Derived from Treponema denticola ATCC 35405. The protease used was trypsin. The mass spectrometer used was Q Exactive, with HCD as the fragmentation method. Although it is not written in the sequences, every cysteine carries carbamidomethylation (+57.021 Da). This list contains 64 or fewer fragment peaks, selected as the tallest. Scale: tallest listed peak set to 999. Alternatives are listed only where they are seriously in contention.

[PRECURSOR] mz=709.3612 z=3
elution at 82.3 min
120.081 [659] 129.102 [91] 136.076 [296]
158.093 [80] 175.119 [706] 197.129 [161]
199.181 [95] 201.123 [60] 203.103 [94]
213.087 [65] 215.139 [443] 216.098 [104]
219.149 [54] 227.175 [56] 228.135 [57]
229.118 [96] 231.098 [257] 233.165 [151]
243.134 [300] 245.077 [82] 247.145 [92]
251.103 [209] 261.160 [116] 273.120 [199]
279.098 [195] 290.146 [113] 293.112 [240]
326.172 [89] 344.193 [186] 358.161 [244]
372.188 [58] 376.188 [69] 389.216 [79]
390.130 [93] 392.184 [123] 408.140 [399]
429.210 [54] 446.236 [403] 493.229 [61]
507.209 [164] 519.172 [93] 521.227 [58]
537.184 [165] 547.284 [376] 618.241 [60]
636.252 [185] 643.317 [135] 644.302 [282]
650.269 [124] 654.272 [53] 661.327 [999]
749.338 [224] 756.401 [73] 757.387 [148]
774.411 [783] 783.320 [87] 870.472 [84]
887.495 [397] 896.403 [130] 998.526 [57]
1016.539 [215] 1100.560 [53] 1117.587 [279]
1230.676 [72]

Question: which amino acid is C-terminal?
That is arginine (R).

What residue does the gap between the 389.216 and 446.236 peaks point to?
The spacing of 57.020 matches glycine (G), whose residue mass is 57.021.

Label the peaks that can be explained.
[(120.081, "immonium F"), (136.076, "immonium Y"), (158.093, "y1-17"), (175.119, "y1"), (199.181, "internal LL-28"), (201.123, "internal EV-28"), (203.103, "internal TE-28"), (213.087, "internal TE-18"), (215.139, "a2"), (216.098, "internal NT"), (219.149, "internal VF-28"), (227.175, "internal LL"), (228.135, "internal LN"), (229.118, "internal EV"), (231.098, "internal TE"), (233.165, "internal FL-28"), (243.134, "b2"), (245.077, "internal ED"), (247.145, "internal VF"), (251.103, "internal DY-28"), (261.160, "internal FL"), (273.120, "y2-17"), (279.098, "internal DY"), (290.146, "y2"), (293.112, "internal YE"), (358.161, "b3"), (372.188, "y3-17"), (376.188, "internal EVF"), (389.216, "y3"), (390.130, "internal EDY-18"), (392.184, "internal YEV"), (408.140, "internal EDY"), (429.210, "y4-17"), (446.236, "y4"), (493.229, "a4"), (507.209, "internal DYEV"), (521.227, "b4"), (537.184, "internal EDYE"), (547.284, "y5"), (643.317, "y6-18"), (644.302, "y6-17"), (650.269, "b5"), (661.327, "y6"), (749.338, "b6"), (756.401, "y7-18"), (757.387, "y7-17"), (774.411, "y7"), (870.472, "y8-17"), (887.495, "y8"), (896.403, "b7"), (998.526, "y9-18"), (1016.539, "y9"), (1100.560, "y10-17"), (1117.587, "y10"), (1230.676, "y11")]

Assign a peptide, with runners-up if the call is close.
IEDYEVFLTELLNTGVDR
Probability correct: 0.99
Competing matches: none in contention

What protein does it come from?
Lipoprotein, putative (TDE_1584, Q73MC5), residues 128 to 145.

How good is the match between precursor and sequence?
Theory gives m/z 709.3599; the error is then +1.8 ppm.

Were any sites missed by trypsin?
None.

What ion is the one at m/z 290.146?
m/z 290.146 is assigned as y2, that is, the last 2 residues (DR), charge 1+.